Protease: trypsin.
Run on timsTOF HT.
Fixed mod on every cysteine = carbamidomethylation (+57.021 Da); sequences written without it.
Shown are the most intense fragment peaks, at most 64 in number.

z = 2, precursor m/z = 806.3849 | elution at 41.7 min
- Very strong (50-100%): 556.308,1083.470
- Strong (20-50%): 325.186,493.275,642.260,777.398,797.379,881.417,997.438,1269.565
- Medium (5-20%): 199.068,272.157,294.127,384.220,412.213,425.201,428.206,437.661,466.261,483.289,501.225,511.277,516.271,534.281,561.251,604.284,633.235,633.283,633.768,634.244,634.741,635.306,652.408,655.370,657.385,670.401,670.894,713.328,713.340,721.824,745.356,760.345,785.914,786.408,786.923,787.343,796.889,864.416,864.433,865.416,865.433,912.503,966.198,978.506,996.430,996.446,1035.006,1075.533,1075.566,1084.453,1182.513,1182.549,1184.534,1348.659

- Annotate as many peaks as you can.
  272.16 = b3; 325.19 = b4-H2O; 412.21 = b5-H2O; 425.20 = y3; 511.28 = b6-H2O; 635.31 = y5-H2O; 713.34 = b8-H2O; 797.38 = precursor-H2O^2+; 881.42 = y7; 996.43 = y8; 1083.47 = y9; 1182.55 = y10; 1269.57 = y11

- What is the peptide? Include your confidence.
  VATASVSDPMDLYDK (confident)